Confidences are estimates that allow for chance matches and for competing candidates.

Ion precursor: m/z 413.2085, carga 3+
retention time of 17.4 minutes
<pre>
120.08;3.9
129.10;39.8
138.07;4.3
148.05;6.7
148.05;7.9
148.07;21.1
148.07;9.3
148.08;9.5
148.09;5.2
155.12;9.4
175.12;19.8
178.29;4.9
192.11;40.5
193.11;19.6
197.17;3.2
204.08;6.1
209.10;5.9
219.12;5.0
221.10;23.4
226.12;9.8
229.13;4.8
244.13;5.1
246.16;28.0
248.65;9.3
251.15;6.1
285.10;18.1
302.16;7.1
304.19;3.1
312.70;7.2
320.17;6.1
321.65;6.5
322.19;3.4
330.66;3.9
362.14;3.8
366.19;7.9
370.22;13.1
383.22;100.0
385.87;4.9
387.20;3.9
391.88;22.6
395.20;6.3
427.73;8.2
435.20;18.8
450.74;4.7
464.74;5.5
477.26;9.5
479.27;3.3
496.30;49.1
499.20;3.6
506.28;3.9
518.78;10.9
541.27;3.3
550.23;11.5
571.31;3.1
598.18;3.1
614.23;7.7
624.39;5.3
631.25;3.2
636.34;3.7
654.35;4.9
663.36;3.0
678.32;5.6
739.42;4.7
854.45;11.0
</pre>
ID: HM(+15.99)VDDKLHAR
P(correct): 0.99
Mods: oxidation on M2 | Calculated mass: 1236.6033 Da | Mass error: +0.3 ppm | Explained intensity: 65% | Backbone bonds with an ion: 8 of 9 | Observed mass: 1236.604 Da | Order not shown by the fragments: H1-M2
What each peak is:
175.12  y1
192.11  y3²⁺
209.10  int HA
221.10  b2-CH4SO
229.13  y2-NH3
244.13  int DK
246.16  y2
248.65  y4²⁺
251.15  int LH
285.10  b2
304.19  y5-NH3²⁺
312.70  y5²⁺
320.17  b3-CH4SO
322.19  int LHA
362.14  int M(+15.99)VD
366.19  y3-NH3
370.22  y6²⁺
383.22  y3
391.88  parent-CH4SO³⁺
427.73  y7²⁺
435.20  b4-CH4SO
477.26  y8²⁺
479.27  y4-NH3
496.30  y4
499.20  b4
550.23  b5-CH4SO
614.23  b5
624.39  y5
678.32  b6-CH4SO
739.42  y6
854.45  y7

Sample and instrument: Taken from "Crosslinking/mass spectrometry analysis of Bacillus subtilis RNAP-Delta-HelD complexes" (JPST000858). Sample details: organism: Bacillus subtilis; material: purified RNA polymerase complex; genotype: RNAP from helD and rpoE (delta) deletion strain; treatment: HelD added; extract: unfractionated digest (10%). Proteins were cut into peptides with trypsin. The experiment used Orbitrap Fusion Lumos as its mass spectrometer.